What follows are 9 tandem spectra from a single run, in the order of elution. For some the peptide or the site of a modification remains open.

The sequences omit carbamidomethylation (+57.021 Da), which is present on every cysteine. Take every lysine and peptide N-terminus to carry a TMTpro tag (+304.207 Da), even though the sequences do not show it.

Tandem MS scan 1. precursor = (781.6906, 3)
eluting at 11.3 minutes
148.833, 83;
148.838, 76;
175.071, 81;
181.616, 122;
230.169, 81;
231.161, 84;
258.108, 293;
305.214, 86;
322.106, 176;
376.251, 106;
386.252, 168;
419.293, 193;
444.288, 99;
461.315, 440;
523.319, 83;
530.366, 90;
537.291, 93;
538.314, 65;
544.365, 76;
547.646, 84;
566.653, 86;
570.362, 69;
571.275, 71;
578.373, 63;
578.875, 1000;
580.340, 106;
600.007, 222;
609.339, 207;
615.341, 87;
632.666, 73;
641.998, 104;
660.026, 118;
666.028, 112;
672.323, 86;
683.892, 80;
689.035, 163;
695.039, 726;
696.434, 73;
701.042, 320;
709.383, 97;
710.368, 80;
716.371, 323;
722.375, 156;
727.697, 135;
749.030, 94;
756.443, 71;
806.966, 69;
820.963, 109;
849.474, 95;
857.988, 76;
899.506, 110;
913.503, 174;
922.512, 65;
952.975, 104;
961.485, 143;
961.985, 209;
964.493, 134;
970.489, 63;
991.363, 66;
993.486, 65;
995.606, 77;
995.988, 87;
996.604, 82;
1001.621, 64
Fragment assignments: 461.32 -> b(1) +R | 231.16 -> b(1)^2 | 544.37 -> b(4)^2 +PPK | 175.07 -> y(2)-H3PO4 | 322.11 -> y(3)-H3PO4 | 991.36 -> y(9)-H3PO4 | 578.88 -> b(5)-H3PO4^2 | 756.44 -> b(8)-H3PO4^2 | 820.96 -> b(9)-H3PO4^2 | 849.47 -> b(10)-H3PO4^2 | 913.50 -> b(11)-H3PO4^2 | 530.37 -> a(2) | 749.03 -> precursor-H3PO4^3 | 305.21 -> cleaved tag
Possible peptides:
1. RPPKS(+79.97)PEEEGQM(+15.99)S(+79.97)S: 0.80
2. RPPKS(+79.97)PEEEGQM(+15.99)SS(+79.97): 0.15
Same sequence; the site is what is uncertain.
Source protein: Serine/arginine-rich splicing factor 8 (SRSF8, Q9BRL6)

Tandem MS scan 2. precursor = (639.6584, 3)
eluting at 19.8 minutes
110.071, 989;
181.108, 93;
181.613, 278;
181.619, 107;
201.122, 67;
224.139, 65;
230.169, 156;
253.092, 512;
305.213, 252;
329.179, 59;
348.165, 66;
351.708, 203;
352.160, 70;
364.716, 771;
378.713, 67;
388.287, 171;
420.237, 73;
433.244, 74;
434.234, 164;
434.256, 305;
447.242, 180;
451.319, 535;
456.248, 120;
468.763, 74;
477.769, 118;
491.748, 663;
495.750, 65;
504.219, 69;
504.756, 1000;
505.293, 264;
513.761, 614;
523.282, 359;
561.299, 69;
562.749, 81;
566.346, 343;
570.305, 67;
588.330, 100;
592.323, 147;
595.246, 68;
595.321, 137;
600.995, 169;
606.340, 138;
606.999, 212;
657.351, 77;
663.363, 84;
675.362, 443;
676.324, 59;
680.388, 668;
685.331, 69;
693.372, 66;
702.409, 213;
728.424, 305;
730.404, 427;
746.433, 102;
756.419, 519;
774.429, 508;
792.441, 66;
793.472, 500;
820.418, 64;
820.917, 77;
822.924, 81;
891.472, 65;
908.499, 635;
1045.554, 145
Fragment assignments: 451.32 -> y(1) +K | 566.35 -> y(2) +D | 680.39 -> y(3) +N | 793.47 -> y(4) +L | 908.50 -> y(5) +D | 1045.55 -> y(6) +H | 523.28 -> y(6)^2 | 434.26 -> b(1) +E | 505.29 -> b(2) +A | 606.34 -> b(3) +T | 562.75 -> b(7)^2 | 663.36 -> y(3)-NH3 | 891.47 -> y(5)-NH3 | 693.37 -> y(10)-H3PO4^2 | 588.33 -> b(3)-H2O | 675.36 -> b(4)-H3PO4 | 774.43 -> b(5)-H3PO4 | 456.25 -> b(6)-H3PO4^2 | 513.76 -> b(7)-H3PO4^2 | 570.31 -> b(8)-H3PO4^2 | 607.00 -> precursor-H3PO4^3 | 253.09 -> internal HD | 352.16 -> internal VHD | 110.07 -> imm. H | 305.21 -> cleaved tag
Possible peptides:
1. EATS(+79.97)VHDLNDK: 0.95
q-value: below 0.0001; Source protein: Liprin-alpha-1 (PPFIA1, Q13136)

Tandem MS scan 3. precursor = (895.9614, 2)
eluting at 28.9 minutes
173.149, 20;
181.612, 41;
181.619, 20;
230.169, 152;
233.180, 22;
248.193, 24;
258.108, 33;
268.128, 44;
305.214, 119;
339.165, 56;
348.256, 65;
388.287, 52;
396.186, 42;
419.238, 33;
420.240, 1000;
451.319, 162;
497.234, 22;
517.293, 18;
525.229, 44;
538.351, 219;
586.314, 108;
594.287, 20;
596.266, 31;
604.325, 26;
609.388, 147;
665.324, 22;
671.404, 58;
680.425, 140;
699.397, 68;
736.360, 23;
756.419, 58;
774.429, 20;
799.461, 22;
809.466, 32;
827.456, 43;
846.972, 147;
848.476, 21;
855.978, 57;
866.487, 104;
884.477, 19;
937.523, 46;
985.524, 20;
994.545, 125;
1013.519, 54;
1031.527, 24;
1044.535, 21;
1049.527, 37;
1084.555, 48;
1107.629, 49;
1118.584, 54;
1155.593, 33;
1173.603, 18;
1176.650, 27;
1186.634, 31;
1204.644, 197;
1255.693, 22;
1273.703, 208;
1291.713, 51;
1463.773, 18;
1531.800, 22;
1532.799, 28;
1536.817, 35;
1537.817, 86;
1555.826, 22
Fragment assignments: 451.32 -> y(1) +K | 538.35 -> y(2) +S | 609.39 -> y(3) +A | 680.43 -> y(4) +A | 809.47 -> y(5) +E | 866.49 -> y(6) +G | 937.52 -> y(7) +A | 994.55 -> y(8) +G | 1107.63 -> y(9) +L | 420.24 -> b(1) +D | 517.29 -> b(2) +P | 848.48 -> y(6)-H2O | 1176.65 -> y(10)-H3PO4 | 1273.70 -> y(11)-H3PO4 | 586.31 -> b(3)-H3PO4 | 699.40 -> b(4)-H3PO4 | 756.42 -> b(5)-H3PO4 | 827.46 -> b(6)-H3PO4 | 884.48 -> b(7)-H3PO4 | 1013.52 -> b(8)-H3PO4 | 1084.56 -> b(9)-H3PO4 | 1155.59 -> b(10)-H3PO4 | 846.97 -> precursor-H3PO4^2 | 258.11 -> internal AGE | 305.21 -> cleaved tag
Possible peptides:
1. DPS(+79.97)LGAGEAASK: 0.99
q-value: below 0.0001; Source protein: A-kinase anchor protein 12 (AKAP12, Q02952)

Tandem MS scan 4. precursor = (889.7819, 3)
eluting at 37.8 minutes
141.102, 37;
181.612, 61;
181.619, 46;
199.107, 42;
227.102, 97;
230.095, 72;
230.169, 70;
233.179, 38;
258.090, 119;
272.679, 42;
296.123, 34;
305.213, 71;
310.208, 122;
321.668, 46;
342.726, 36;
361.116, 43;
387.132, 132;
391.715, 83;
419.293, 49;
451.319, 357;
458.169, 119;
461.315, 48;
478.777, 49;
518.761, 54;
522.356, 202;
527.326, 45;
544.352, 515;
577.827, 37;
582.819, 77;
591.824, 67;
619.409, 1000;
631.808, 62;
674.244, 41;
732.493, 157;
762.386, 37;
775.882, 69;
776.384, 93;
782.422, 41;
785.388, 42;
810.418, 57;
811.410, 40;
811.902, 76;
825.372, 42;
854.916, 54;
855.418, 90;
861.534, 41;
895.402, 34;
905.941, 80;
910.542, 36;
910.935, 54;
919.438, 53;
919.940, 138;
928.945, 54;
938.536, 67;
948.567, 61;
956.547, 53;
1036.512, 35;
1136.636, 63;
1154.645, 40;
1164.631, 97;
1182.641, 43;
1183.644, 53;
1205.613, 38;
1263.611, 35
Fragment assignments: 451.32 -> y(1) +K | 522.36 -> y(2) +A | 619.41 -> y(3) +P | 310.21 -> y(3)^2 | 732.49 -> y(4) +L | 861.53 -> y(5) +E | 948.57 -> y(6) +S | 461.32 -> b(1) +R | 321.67 -> b(2)^2 +T(+79.97) | 810.42 -> b(4) +PA | 1036.51 -> b(6) +PE | 518.76 -> b(6)^2 | 631.81 -> b(8)^2 +PE | 544.35 -> b(2)-H3PO4 | 272.68 -> b(2)-H3PO4^2 | 938.54 -> b(6)-H3PO4 | 1164.63 -> b(8)-H3PO4 | 582.82 -> b(8)-H3PO4^2 | 775.88 -> b(11)-H3PO4^2 | 854.92 -> b(13)-H3PO4^2 | 919.44 -> b(14)-H3PO4^2 | 782.42 -> a(4) | 199.11 -> internal PE-CO | 227.10 -> internal PE | 230.10 -> internal PC-CO | 258.09 -> internal PC | 361.12 -> internal CEA | 387.13 -> internal EPC | 458.17 -> internal PCEA | 674.24 -> internal PCEASE | 305.21 -> cleaved tag | 776.38 -> b(11)-H3PO4^2 isotope | 855.42 -> b(13)-H3PO4^2 isotope
Possible peptides:
1. RT(+79.97)PAPEPEPCEASELPAK: 0.99
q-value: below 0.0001; Source protein: Cip1-interacting zinc finger protein (CIZ1, Q9ULV3)

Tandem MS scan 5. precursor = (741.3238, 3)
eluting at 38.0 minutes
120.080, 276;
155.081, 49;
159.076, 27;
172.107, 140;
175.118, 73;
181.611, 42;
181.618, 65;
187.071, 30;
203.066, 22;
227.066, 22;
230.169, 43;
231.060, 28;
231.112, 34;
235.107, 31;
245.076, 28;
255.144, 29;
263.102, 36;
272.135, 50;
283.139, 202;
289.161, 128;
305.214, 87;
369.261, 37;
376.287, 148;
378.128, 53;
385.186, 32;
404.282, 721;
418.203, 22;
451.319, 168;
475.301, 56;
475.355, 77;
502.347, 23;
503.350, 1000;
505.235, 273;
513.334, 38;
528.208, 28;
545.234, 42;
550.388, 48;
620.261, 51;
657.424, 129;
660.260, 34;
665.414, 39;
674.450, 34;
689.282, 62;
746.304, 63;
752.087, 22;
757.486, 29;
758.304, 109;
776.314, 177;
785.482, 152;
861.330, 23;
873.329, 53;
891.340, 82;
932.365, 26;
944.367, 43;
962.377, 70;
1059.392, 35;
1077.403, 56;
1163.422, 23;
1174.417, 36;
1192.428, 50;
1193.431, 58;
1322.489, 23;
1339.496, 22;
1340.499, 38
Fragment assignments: 175.12 -> y(1) +R | 289.16 -> y(2) +N | 418.20 -> y(3) +E | 505.24 -> y(4) +S | 620.26 -> y(5) +D | 404.28 -> b(1) +V | 503.35 -> b(2) +V | 657.42 -> b(4) +PG | 785.48 -> b(5) +Q | 272.14 -> y(2)-NH3 | 689.28 -> y(6)-H3PO4 | 776.31 -> y(7)-H3PO4 | 891.34 -> y(8)-H3PO4 | 962.38 -> y(9)-H3PO4 | 1077.40 -> y(10)-H3PO4 | 1192.43 -> y(11)-H3PO4 | 1339.50 -> y(12)-H3PO4 | 376.29 -> a(1) | 475.36 -> a(2) | 757.49 -> a(5) | 155.08 -> internal PG | 159.08 -> internal DA-CO | 187.07 -> internal DA | 203.07 -> internal DS | 231.06 -> internal DD | 235.11 -> internal FD-CO | 263.10 -> internal FD | 283.14 -> internal PGQ | 378.13 -> internal FDD | 545.23 -> internal PGQFD | 660.26 -> internal PGQFDD | 120.08 -> imm. F | 305.21 -> cleaved tag | 1193.43 -> y(11)-H3PO4 isotope
Possible peptides:
1. VVPGQFDDADSS(+79.97)DSENR: 0.85
2. VVPGQFDDADS(+79.97)SDSENR: 0.10
Same sequence; the site is what is uncertain.
Source protein: Serine/threonine-protein kinase RIO1 (RIOK1, Q9BRS2)

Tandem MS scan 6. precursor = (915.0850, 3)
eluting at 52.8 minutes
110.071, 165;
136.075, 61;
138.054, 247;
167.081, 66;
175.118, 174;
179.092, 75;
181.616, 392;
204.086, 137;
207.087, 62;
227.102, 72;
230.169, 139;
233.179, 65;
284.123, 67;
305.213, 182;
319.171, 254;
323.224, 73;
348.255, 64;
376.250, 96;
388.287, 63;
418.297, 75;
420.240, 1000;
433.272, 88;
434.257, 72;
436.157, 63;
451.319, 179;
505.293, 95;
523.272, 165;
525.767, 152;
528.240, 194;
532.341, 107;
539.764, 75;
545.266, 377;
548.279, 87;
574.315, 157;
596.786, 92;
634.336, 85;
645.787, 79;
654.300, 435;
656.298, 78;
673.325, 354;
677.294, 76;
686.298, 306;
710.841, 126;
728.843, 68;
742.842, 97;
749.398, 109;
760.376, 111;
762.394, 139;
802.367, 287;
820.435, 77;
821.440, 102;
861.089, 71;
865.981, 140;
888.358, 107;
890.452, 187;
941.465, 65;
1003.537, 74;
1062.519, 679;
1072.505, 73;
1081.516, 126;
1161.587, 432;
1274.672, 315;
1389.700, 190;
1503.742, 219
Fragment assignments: 175.12 -> y(1) +R | 319.17 -> y(3) +GS | 545.27 -> y(5) +PE | 673.33 -> y(6) +Q | 802.37 -> y(7) +E | 1062.52 -> y(9) +FL | 1161.59 -> y(10) +V | 1274.67 -> y(11) +L | 1389.70 -> y(12) +D | 1503.74 -> y(13) +N | 420.24 -> b(1) +D | 574.32 -> b(3) +PG | 528.24 -> y(5)-NH3 | 656.30 -> y(6)-NH3 | 686.30 -> b(10)-H3PO4^2 | 742.84 -> b(11)-H3PO4^2 | 227.10 -> internal PE | 284.12 -> internal PEG | 110.07 -> imm. H | 305.21 -> cleaved tag
Possible peptides:
1. DPGM(+15.99)S(+79.97)QSHNDLVFLEQPEGSR: 0.80
2. DPGM(+15.99)SQS(+79.97)HNDLVFLEQPEGSR: 0.20
Same sequence; the site is what is uncertain.
Source protein: C2 domain-containing protein 2 (C2CD2, Q9Y426)

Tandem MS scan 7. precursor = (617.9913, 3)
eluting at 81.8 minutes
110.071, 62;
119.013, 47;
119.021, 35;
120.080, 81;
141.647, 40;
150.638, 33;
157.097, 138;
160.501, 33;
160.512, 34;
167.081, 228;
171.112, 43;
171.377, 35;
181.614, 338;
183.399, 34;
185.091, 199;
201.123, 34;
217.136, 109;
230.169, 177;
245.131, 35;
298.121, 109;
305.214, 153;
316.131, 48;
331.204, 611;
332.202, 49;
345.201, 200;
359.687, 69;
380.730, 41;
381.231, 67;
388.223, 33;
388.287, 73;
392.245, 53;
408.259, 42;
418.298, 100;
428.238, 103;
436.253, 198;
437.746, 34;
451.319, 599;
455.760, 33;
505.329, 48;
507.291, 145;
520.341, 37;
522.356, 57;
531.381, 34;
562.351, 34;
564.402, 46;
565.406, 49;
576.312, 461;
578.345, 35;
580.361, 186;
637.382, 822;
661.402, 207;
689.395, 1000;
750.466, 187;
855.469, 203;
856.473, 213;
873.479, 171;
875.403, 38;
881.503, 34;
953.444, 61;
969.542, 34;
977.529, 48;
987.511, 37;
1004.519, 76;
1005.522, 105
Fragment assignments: 451.32 -> y(1) +K | 580.36 -> y(2) +E | 637.38 -> y(3) +G | 750.47 -> y(4) +I | 881.50 -> y(5) +M | 436.25 -> b(1) +M | 507.29 -> b(2) +A | 562.35 -> y(2)-H2O | 576.31 -> b(3)-H3PO4 | 689.40 -> b(4)-H3PO4 | 873.48 -> b(6)-H3PO4 | 953.44 -> b(6)-H2O | 1004.52 -> b(7)-H3PO4 | 408.26 -> a(1) | 157.10 -> internal PS-CO | 167.08 -> internal PS-H2O | 171.11 -> internal IG | 185.09 -> internal PS | 217.14 -> internal MI-CO | 245.13 -> internal MI | 298.12 -> internal PSM-H2O | 316.13 -> internal PSM | 305.21 -> cleaved tag
Possible peptides:
1. MAS(+79.97)IPSMIGEK: 0.99
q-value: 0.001; Source protein: Protein phosphatase 1 regulatory subunit 29 (ELFN2, Q5R3F8)

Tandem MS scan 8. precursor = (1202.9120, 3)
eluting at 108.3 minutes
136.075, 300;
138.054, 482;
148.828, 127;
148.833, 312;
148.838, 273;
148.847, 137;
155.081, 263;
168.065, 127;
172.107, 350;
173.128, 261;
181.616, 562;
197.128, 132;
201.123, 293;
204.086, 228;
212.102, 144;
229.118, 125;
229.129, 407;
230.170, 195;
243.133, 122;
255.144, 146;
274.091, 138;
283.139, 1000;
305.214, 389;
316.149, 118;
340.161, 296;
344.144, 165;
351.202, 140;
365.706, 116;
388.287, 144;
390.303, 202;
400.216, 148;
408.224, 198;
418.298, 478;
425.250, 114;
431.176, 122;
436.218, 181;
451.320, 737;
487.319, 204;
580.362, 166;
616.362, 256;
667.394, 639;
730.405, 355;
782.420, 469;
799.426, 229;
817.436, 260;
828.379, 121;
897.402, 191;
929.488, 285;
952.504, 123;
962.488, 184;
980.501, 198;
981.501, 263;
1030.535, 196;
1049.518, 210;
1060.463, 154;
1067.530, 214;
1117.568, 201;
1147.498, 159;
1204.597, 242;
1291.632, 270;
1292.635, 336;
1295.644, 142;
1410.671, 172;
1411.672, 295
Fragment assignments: 451.32 -> y(1) +K | 580.36 -> y(2) +E | 667.39 -> y(3) +S | 782.42 -> y(4) +D | 929.49 -> y(5) +F | 1030.54 -> y(6) +T | 1117.57 -> y(7) +S | 1204.60 -> y(8) +S | 1291.63 -> y(9) +S | 418.30 -> b(1) +I | 828.38 -> b(4) +S(+79.97)EN | 487.32 -> b(2)-H3PO4 | 616.36 -> b(3)-H3PO4 | 730.41 -> b(4)-H3PO4 | 817.44 -> b(5)-H3PO4 | 897.40 -> b(5)-H2O | 980.50 -> b(6)-H3PO4 | 1060.46 -> b(6)-H2O | 1067.53 -> b(7)-H3PO4 | 1147.50 -> b(7)-H2O | 1295.64 -> b(9)-H3PO4 | 1410.67 -> b(10)-H3PO4 | 390.30 -> a(1) | 155.08 -> internal GP | 173.13 -> internal SL-CO | 201.12 -> internal SL | 212.10 -> internal GPG | 229.12 -> internal LD | 243.13 -> internal LE | 283.14 -> internal PGQ | 316.15 -> internal SLD | 340.16 -> internal GPGQ | 344.14 -> internal LDD | 431.18 -> internal SLDD | 136.08 -> imm. Y | 305.21 -> cleaved tag | 1292.64 -> y(9) isotope | 1411.67 -> b(10)-H3PO4 isotope
Possible peptides:
1. IS(+79.97)ENSYSLDDLEIGPGQLSSSTFDSEK: 0.99
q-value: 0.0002; Source protein: LIM domain and actin-binding protein 1 (LIMA1, Q9UHB6)

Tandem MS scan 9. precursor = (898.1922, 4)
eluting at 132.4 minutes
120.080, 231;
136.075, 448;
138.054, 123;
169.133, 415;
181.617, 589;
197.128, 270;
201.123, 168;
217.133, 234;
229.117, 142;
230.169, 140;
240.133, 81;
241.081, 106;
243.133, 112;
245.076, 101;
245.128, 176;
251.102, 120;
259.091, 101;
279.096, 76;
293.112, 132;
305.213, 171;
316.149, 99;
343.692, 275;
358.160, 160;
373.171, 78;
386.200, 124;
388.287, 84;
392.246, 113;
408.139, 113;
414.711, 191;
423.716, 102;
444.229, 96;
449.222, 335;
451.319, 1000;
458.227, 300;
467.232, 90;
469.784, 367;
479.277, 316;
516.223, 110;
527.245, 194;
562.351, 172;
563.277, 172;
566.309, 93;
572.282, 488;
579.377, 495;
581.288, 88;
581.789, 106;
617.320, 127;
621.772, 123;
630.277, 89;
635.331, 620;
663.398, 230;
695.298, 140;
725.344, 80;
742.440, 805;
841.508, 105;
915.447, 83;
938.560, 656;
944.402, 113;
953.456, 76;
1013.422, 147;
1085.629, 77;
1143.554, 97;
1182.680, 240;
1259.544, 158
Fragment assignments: 451.32 -> y(1) +K | 579.38 -> y(2) +Q | 742.44 -> y(3) +Y | 841.51 -> y(4) +V | 938.56 -> y(5) +P | 469.78 -> y(5)^2 | 1085.63 -> y(6) +F | 1182.68 -> y(7) +P | 392.25 -> b(1) +S | 479.28 -> b(2) +S | 566.31 -> b(3) +S | 944.40 -> b(7) | 1259.54 -> b(10) +SLD | 562.35 -> y(2)-NH3 | 915.45 -> y(12)-H2O^2 | 635.33 -> b(4)-H3PO4 | 1013.42 -> b(8)-H2O | 169.13 -> internal PV-CO | 197.13 -> internal PV | 201.12 -> internal SL | 217.13 -> internal PF-CO | 229.12 -> internal LD | 241.08 -> internal EE-H2O | 243.13 -> internal LE | 245.08 -> internal ED | 245.13 -> internal PF | 251.10 -> internal DY-CO | 259.09 -> internal EE | 279.10 -> internal DY | 293.11 -> internal YE | 316.15 -> internal SLD | 358.16 -> internal LED | 373.17 -> internal GSLD | 408.14 -> internal EDY | 527.25 -> internal PGGSLD | 120.08 -> imm. F | 136.08 -> imm. Y | 305.21 -> cleaved tag
Possible peptides:
1. SSSS(+79.97)PGGSLDLVSALEDYEEPFPVYQK: 0.98
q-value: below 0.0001

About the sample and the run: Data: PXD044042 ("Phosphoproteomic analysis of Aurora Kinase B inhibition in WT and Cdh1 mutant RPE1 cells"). Biological source: Homo sapiens. The study asks how inhibition of Aurora kinase B with barasertib changes protein phosphorylation in wild-type and Cdh1 mutant RPE1 cells. Conditions were multiplexed with TMT16 labelling, and phosphopeptides were enriched and analysed; both runs hold the pooled labelled mix. Experimental condition: strain: RPE1; material: cells; tmt mix: wild type and Cdh1 mutant, barasertib and untreated. Proteolysis was carried out with trypsin. Instrument: Orbitrap Eclipse, HCD.